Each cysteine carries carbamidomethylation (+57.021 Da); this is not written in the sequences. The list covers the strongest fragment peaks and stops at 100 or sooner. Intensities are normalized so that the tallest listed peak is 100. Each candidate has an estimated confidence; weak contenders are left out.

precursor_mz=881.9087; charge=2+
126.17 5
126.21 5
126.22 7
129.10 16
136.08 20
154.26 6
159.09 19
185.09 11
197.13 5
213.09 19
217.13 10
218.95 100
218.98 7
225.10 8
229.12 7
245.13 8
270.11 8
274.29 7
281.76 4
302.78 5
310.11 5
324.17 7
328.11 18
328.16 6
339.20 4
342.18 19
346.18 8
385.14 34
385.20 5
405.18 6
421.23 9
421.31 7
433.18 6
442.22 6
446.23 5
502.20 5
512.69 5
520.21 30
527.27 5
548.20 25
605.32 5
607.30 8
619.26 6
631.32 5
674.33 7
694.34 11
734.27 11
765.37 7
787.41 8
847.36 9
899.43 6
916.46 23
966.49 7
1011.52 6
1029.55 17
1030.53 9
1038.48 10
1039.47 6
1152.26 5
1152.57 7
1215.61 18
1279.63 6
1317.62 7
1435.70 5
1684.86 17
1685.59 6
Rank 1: DPDGYWIEIFNAHSV
Reliability: 99%
Modifications: none
Elemental formula: C82H111N19O25
Mass error: +1.7 ppm
Intensity explained: 47%
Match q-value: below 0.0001
Taxon: Drosophila melanogaster
Precursor neutral mass: 1761.803 Da
Fragment annotation:
m/z 342.18: y3
m/z 527.27: y5
m/z 674.33: y6
m/z 787.41: y7
m/z 916.46: y8
m/z 1029.55: y9
m/z 1215.61: y10
m/z 1435.70: y12
m/z 213.09: b2
m/z 328.11: b3
m/z 385.14: b4
m/z 548.20: b5
m/z 734.27: b6
m/z 847.36: b7
m/z 324.17: y3-H2O
m/z 385.20: y7-H2O++
m/z 899.43: y8-NH3
m/z 1011.52: y9-H2O
m/z 310.11: b3-H2O
m/z 185.09: a2
m/z 520.21: a5
m/z 225.10: int. HS
m/z 270.11: int. PDG
m/z 136.08: Y immonium
m/z 159.09: W immonium

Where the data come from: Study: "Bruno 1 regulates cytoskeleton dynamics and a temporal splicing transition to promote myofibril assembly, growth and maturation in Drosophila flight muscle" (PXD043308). Taxon: Drosophila melanogaster. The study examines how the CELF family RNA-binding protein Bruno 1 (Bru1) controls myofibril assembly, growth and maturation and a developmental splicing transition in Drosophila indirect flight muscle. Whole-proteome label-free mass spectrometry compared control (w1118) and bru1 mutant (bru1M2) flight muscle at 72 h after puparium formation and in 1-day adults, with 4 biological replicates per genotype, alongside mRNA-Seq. Sample conditions: material: flight muscle. Digested with trypsin. Peptides were fragmented with HCD and the spectra were recorded on Q Exactive HF.